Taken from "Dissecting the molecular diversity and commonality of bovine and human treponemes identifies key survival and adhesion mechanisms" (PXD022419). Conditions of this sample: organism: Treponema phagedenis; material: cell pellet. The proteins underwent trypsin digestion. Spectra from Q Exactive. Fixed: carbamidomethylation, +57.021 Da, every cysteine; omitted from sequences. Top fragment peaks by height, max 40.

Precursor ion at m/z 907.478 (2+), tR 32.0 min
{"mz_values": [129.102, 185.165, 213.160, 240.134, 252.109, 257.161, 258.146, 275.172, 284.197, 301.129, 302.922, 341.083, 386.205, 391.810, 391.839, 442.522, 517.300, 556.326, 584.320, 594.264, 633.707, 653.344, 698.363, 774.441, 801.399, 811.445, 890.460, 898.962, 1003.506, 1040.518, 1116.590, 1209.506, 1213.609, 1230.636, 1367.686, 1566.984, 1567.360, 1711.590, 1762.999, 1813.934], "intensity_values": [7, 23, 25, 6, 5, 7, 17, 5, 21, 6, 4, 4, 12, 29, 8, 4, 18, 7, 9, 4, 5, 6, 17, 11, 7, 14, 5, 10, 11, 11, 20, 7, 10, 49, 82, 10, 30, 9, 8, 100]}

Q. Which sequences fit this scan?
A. VLAYHNINDKELEQK
Chance of being right: 99%

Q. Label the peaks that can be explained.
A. y2 +QK at 275.172, y4 +LE at 517.300, y6 +KE at 774.441, y8 +ND at 1003.506, y9 +I at 1116.590, y10 +N at 1230.636, y11 +H at 1367.686, y13(2+) +AY at 801.399, b2 +VL at 213.160, b3 +A at 284.197, b5 +YH at 584.320, b6 +N at 698.363, b7 +I at 811.445, b9 +ND at 1040.518, y1-H2O at 129.102, y2-H2O at 257.161, y2-NH3 at 258.146, y3-H2O at 386.205, y10-NH3 at 1213.609, a2 at 185.165, a5 at 556.326, prec-NH3(2+) at 898.962, int HN at 252.109, int YH at 301.129

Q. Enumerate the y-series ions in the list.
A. y2, y4, y6, y8, y9, y10, y11 and y13.

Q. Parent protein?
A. phosphoglycolate phosphatase (FUT82_07355, A0A0B7GTT1, Treponema phagedenis), residues 56 to 70.